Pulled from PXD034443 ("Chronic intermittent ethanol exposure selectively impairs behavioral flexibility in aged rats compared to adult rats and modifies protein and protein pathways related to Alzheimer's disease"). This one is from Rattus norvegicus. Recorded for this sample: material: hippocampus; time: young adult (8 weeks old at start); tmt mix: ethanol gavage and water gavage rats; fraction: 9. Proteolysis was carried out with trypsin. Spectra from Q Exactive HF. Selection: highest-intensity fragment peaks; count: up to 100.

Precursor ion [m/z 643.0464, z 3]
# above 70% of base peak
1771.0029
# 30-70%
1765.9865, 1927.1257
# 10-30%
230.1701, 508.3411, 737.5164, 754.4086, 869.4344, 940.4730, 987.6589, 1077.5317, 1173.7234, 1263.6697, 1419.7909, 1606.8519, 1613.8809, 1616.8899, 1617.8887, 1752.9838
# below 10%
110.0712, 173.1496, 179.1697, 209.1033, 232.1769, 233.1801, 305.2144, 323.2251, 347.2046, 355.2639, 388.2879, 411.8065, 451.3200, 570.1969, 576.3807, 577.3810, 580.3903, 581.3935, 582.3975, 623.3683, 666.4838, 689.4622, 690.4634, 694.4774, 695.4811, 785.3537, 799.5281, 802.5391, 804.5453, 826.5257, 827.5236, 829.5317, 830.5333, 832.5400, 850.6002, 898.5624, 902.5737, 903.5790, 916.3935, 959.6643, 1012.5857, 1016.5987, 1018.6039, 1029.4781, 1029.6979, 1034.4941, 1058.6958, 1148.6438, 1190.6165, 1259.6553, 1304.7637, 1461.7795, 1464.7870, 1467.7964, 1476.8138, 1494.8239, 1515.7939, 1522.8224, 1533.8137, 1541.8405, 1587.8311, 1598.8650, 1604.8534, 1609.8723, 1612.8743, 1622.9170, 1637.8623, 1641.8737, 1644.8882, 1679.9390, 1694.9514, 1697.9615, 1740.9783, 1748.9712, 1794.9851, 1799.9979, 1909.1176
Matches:
  [TMTpro]-K[TMTpro]IHADMDGK[TMTpro] [0.99]
PTMs: a TMTpro tag on the N-terminus, a TMTpro tag on K1 and a TMTpro tag on K9; Theoretical neutral mass: 1926.1179 Da; Mass error: -0.3 ppm; Intensity explained: 36%; Protein match: Pleckstrin and Sec7 domain containing 3 (Psd3, A0A8I5Y8H6); Position in protein: 1043-1051; Protein's organism: Rattus norvegicus; Observed mass: 1926.117 Da; Order not fixed by the main ion series: none
Annotated peaks:
immonium H	110.0712
intact tag	305.2144
y1	451.3200
y2	508.3411
y3	623.3683
b1	737.5164
y4	754.4086
b2	850.6002
y5	869.4344
y6	940.4730
a3	959.6643
b3	987.6589
b4	1058.6958
y7	1077.5317
b5	1173.7234
y8	1190.6165
b6	1304.7637
b7	1419.7909
b8	1476.8138
precursor	1927.1257